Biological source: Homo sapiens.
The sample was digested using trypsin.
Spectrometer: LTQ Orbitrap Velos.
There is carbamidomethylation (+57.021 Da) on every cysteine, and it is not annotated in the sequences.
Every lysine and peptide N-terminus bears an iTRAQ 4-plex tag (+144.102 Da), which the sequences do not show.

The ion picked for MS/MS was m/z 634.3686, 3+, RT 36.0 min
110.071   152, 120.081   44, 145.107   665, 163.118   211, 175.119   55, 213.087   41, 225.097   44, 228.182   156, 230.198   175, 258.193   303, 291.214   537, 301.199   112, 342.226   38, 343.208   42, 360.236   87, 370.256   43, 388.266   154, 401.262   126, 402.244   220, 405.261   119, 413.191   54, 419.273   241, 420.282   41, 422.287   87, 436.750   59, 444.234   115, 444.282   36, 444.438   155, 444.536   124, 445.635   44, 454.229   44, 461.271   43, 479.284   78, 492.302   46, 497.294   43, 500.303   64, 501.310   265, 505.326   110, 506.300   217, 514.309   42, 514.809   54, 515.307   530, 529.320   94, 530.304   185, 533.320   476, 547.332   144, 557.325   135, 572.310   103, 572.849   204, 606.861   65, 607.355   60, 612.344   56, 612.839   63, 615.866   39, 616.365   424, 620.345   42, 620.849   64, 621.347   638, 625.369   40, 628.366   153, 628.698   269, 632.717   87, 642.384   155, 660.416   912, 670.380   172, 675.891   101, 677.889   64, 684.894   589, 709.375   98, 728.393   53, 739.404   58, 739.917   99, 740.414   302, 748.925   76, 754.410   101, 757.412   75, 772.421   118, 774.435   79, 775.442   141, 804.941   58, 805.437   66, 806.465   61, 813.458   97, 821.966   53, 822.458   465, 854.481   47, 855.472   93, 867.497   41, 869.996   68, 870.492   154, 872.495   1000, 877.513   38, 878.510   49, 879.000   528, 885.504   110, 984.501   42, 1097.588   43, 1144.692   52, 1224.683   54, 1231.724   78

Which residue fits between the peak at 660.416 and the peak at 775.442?
Between the peaks lies a gap of 115.026, matching aspartate (D), for which the residue mass is 115.027.

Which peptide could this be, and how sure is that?
IFQHSKPDLQQK, 99%

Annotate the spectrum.
291.21	y1
419.27	y2
547.33	y3
660.42	y4
775.44	y5
872.50	y6
436.75	y6²⁺
1144.69	y7
572.85	y7²⁺
1231.72	y8
616.37	y8²⁺
684.89	y9²⁺
748.93	y10²⁺
822.46	y11²⁺
258.19	b1
405.26	b2
533.32	b3
670.38	b4
757.41	b5
515.31	b6²⁺
621.35	b8²⁺
677.89	b9²⁺
401.26	y2-H2O
402.24	y2-NH3
529.32	y3-H2O
530.30	y3-NH3
854.48	y6-H2O
855.47	y6-NH3
607.36	y8-H2O²⁺
675.89	y9-H2O²⁺
739.92	y10-H2O²⁺
813.46	y11-H2O²⁺
739.40	b5-H2O
506.30	b6-H2O²⁺
612.34	b8-H2O²⁺
612.84	b8-NH3²⁺
230.20	a1
505.33	a3
642.38	a4
628.37	precursor-H2O³⁺
628.70	precursor-NH3³⁺
213.09	internal-PD
225.10	internal-HS
342.23	internal-SK-H2O
360.24	internal-SK
370.26	internal-KP
413.19	internal-FQH
454.23	internal-PDLQ
479.28	internal-HSK-H2O
497.29	internal-HSK
572.31	internal-SKPD
110.07	immonium H
120.08	immonium F
145.11	tag ion
420.28	y2+i

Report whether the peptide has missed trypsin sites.
No missed cleavages.

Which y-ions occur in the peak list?
y1, y2, y3, y4, y5, y6, y7, y8, y9, y10 and y11.